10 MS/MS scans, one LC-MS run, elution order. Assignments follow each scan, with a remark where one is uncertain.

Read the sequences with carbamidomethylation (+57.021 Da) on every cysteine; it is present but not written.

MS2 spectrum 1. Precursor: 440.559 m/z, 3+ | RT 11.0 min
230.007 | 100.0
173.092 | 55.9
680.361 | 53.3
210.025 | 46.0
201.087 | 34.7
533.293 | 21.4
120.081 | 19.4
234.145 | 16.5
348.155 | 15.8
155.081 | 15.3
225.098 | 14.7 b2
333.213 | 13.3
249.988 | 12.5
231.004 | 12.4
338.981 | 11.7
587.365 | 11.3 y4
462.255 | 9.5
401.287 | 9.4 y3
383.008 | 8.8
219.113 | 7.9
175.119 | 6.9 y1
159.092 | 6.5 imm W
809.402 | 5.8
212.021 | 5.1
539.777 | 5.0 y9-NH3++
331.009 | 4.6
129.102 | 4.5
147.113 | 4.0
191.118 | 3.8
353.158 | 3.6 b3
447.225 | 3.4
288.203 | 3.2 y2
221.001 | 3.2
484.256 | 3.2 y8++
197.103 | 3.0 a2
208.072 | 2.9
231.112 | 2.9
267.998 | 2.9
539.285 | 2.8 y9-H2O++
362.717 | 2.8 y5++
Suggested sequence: SHQAGDHWLIR (fairly confident, 90%)
Explained intensity: 13% | Source protein: Major vault protein (MVP, Q14764) | Protein positions: 350-360 | Protein's organism: Homo sapiens | Order not shown by the fragments: S1-H2, A4-D6

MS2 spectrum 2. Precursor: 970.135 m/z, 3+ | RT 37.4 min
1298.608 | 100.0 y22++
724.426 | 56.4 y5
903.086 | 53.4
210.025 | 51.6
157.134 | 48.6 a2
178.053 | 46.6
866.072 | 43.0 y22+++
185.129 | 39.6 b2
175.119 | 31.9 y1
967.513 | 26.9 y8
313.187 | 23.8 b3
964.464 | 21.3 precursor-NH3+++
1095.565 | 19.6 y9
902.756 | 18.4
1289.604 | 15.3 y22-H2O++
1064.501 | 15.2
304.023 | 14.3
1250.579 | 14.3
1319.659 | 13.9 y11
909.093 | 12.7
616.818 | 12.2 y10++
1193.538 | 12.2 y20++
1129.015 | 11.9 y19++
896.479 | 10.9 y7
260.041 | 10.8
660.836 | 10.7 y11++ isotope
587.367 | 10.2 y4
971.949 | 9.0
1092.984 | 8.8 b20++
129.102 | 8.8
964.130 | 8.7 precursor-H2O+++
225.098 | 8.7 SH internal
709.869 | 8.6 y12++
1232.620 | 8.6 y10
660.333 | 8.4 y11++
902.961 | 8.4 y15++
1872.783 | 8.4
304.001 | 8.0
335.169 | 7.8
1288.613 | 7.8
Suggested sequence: ALQPLEEGEDEEKVSHQAGDHWLIR and a sodium ion in place of a proton (+21.982 Da), position not fixed by the fragments (fairly confident, 90%)
Source protein: Major vault protein (MVP, Q14764) | Protein positions: 336-360 | Protein's organism: Homo sapiens

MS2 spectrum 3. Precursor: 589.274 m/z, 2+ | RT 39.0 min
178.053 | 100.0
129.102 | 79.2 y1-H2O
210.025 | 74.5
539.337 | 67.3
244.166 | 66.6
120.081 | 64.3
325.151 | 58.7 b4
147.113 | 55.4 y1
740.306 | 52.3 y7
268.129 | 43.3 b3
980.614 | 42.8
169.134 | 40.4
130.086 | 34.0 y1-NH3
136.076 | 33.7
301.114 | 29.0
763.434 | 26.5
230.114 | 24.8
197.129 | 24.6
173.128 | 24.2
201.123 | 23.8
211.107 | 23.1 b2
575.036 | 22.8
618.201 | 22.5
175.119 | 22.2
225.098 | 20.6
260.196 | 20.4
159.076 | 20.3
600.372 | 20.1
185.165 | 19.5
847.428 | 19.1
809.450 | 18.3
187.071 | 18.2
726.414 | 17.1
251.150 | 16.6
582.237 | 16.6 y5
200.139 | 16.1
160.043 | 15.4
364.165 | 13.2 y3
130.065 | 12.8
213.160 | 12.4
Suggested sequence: LN(-nh3)GGLGTSMGCK (leaning, 70%)

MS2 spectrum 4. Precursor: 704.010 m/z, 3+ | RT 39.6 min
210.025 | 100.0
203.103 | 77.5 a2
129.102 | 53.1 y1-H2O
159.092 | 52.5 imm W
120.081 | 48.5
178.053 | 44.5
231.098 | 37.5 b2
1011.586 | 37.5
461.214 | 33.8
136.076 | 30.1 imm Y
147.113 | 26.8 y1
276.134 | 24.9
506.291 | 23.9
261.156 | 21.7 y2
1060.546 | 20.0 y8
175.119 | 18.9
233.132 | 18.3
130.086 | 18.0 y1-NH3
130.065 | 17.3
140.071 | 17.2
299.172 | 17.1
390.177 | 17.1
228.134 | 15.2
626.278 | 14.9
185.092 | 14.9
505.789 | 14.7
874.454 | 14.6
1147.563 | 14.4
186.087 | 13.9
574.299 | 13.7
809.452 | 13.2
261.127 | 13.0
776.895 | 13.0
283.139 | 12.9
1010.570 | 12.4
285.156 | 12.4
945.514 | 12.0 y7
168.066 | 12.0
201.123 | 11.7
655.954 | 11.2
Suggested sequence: TEGDGVYTLNN(deam)EKQWINK (fairly confident, 85%)
Explained intensity: 35% | Source protein: Haptoglobin (HP, P00738) | Protein positions: 119-136 | Protein's organism: Homo sapiens | Order not shown by the fragments: T1-E2, G3-N10, E12-I16

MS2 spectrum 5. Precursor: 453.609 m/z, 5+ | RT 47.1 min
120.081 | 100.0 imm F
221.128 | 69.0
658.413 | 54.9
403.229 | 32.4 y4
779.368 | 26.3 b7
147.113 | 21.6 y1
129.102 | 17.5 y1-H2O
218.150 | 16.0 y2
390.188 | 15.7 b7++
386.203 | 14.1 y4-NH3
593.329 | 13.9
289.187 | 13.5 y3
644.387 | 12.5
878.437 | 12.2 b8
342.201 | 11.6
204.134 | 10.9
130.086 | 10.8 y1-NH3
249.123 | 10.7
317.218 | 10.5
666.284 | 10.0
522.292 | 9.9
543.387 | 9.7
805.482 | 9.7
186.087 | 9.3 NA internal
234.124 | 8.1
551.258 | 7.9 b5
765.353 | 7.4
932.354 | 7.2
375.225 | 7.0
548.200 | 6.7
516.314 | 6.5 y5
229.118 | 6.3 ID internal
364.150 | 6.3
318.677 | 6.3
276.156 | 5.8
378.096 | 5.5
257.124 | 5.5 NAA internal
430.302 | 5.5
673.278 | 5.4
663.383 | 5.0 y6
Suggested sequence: LGEHNIDVLEGNEQFINAAK + an iron(III) ion in place of three protons (+52.911 Da) (site open) (tentative, 40%)

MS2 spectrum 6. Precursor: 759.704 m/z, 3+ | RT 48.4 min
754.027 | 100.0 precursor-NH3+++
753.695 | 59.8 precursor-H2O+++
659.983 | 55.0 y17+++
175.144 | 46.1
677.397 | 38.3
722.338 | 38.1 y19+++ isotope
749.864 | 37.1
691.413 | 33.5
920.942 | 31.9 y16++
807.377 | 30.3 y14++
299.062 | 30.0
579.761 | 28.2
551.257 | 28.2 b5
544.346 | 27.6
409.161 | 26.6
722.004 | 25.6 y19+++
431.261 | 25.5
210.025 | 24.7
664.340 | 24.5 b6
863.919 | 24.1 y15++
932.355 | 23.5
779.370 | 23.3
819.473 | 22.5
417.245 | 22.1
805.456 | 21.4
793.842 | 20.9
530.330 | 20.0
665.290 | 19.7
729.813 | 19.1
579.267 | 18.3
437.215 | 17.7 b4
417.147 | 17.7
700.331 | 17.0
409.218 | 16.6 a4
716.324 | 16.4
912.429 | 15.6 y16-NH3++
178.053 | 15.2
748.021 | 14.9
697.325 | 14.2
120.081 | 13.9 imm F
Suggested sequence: LGEHNIKVLEGNEQFINAAK + an iron(III) ion in place of three protons (+52.911 Da) (site open) (tentative, 40%)

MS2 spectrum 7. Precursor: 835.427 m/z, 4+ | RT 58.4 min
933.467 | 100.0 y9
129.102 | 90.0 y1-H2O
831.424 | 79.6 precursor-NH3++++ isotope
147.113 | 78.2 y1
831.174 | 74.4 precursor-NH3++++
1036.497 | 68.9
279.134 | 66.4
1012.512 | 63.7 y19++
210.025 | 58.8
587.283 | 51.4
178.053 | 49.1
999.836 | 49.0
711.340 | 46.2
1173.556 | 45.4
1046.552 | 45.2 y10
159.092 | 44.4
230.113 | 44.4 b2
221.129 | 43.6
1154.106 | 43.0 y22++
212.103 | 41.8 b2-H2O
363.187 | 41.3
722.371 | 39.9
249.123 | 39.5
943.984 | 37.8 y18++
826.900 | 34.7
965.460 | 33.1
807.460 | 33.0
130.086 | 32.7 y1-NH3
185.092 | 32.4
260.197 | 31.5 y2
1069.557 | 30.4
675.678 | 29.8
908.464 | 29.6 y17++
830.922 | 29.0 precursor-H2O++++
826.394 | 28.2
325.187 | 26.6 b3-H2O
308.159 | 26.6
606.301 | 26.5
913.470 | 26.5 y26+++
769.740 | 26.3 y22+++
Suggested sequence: QTIGNSCGTIGLIHAVANNQDKLGFED(-h2o)GSVLK (doubtful, 15%) / QTIGNSCGTIGLIHAVANNQDKLGFEDGS(-h2o)VLK (doubtful, 10%) / QTIGNSCGTIGLIHAVANNQDKLGFE(-h2o)DGSVLK (doubtful, 10%)
Too few site-determining ions to place the modification firmly.

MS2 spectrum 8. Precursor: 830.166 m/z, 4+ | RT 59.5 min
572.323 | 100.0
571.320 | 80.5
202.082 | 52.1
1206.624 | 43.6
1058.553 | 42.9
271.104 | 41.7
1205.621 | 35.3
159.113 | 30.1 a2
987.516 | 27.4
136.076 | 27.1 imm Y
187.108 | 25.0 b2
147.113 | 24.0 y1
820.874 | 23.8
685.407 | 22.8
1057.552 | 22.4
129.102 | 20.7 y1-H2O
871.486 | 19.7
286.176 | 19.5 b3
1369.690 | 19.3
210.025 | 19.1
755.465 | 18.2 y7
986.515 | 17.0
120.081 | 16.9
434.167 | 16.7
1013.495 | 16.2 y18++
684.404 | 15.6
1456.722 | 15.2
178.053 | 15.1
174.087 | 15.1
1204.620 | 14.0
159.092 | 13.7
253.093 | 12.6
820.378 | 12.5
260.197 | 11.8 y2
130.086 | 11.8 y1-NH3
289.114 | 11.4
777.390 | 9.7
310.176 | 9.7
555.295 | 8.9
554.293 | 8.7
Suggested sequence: SVVLMSHLGRPDGVPM(ox)PDKYSLEPVAVELK and a calcium ion in place of two protons (+37.947 Da), position not fixed by the fragments (doubtful, 35%)

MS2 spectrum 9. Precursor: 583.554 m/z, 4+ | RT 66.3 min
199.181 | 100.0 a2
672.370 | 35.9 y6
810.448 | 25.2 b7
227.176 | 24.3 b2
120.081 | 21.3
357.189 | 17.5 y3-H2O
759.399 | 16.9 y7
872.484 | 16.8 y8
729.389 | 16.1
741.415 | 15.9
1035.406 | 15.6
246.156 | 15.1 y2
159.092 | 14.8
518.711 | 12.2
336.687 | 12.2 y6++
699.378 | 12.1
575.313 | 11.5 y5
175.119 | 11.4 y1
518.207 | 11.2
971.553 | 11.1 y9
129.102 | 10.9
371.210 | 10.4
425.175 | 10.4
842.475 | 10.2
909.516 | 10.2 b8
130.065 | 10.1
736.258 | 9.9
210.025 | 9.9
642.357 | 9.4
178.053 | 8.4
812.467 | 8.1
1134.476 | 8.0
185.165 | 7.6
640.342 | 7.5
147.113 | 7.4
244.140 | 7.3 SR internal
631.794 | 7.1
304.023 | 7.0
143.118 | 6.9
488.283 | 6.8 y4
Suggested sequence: LLSRPQDVLEGVVLSPSLEAR with an iron(III) ion in place of three protons (+52.911 Da) (unlocalised) (fairly confident, 90%)

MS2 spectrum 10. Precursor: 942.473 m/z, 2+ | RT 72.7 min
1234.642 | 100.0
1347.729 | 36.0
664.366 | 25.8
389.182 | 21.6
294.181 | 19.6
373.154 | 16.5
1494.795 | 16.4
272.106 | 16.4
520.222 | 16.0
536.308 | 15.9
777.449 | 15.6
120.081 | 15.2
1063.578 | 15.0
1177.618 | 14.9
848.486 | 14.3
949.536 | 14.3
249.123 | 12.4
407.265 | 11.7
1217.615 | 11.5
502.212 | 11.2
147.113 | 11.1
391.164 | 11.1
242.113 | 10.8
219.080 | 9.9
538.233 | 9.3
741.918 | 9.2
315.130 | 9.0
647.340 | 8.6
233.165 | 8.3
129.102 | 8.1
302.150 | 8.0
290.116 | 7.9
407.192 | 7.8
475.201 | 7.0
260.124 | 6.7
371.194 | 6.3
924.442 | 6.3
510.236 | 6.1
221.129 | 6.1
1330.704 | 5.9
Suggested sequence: not identified

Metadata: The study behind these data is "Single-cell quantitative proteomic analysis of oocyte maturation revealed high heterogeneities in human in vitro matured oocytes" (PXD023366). In terms of species, the sample is from Homo sapiens. Experimental condition: material: oocyte (single cell); time: germinal vesicle stage; treatment: none (immature). Protease for the digest: trypsin. Spectra were recorded on Q Exactive HF using HCD fragmentation.